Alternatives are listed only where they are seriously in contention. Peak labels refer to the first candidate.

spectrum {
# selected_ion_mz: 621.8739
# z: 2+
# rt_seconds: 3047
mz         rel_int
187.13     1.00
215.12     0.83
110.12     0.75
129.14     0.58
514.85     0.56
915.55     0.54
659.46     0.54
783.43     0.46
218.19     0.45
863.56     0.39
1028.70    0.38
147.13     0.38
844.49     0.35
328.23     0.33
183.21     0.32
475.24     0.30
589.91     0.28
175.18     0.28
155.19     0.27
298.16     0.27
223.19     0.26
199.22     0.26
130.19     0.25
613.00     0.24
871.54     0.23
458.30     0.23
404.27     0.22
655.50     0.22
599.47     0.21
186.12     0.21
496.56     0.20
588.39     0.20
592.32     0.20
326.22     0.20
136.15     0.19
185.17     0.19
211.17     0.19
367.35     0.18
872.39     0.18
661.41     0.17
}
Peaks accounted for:
147.13: y1+ +K
218.19: y2+ +A
404.27: y4+ +GE
475.24: y5+ +A
588.39: y6+ +I
659.46: y7+ +A
844.49: y8+ +K(cam)
915.55: y9+ +A
1028.70: y10+ +L
514.85: y10++
215.12: b2+ +TL
328.23: b3+ +L
655.50: b6+ +AK(cam)A
129.14: y1-H2O+
187.13: a2+
458.30: y9++ or y5-NH3+
613.00: p-H2O++
Best match: TLLAK(cam)AIAGEAK
Conf.: 0.90
Molecular formula: C55H99N15O17 | Calculated monoisotopic mass: 1241.7343 Da | Bond coverage: 9 of 11

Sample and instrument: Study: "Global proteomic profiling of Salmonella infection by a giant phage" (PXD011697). The sample: organism: Salmonella enterica serovar Typhimurium; material: cells; medium: M9CA medium with glucose. Cleaved with trypsin. Source instrument: Orbitrap Fusion Lumos. Low-resolution MS/MS; allow 0.5 m/z on fragment masses.